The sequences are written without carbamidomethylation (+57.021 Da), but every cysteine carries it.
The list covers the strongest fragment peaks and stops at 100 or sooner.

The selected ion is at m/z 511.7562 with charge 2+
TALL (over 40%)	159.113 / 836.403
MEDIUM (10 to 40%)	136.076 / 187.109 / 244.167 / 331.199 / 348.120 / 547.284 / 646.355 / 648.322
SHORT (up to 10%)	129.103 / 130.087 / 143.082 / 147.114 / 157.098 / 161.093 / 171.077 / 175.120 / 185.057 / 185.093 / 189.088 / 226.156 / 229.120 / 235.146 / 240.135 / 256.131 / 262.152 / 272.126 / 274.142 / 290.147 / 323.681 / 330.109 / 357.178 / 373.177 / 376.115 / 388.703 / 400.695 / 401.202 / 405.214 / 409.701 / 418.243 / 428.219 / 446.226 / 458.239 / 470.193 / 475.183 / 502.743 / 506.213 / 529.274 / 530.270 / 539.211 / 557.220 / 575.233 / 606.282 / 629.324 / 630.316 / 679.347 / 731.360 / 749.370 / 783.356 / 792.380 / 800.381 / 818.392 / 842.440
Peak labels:
y1 147.114
y2 244.167
y3 331.199
y4 446.226
y6 648.322
y7 749.370
y8 836.403
b2 187.109
b3 274.142
y1-H2O 129.103
y1-NH3 130.087
y2-H2O 226.156
y4-H2O 428.219
y6-H2O 630.316
y7-H2O 731.360
y8-H2O 818.392
y8-H2O^2 409.701
b3-H2O 256.131
b4-H2O 357.178
a2 159.113
int(SP-CO) 157.098
int(ST-CO) 161.093
int(ST-H2O) 171.077
int(SP) 185.093
int(ST) 189.088
Possible sequences:
1. SVSTTTDSPK | firm
Mods: none
Mass error: +5.0 ppm
Matched intensity: 66%
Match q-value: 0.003
Neutral mass: 1021.498 Da
Cleavage: one end was not made by the enzyme
Residues whose order the peaks leave open: S1-V2

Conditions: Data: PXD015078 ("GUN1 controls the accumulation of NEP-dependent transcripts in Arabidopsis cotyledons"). Source species: Arabidopsis thaliana. Sample details: strain: Col-0; genotype: wild type; material: seedlings (cotyledons); treatment: none (no lincomycin); time: 6 days after sowing; extract: soluble protein fraction. Proteolysis was carried out with trypsin. Instrument of acquisition: Q Exactive.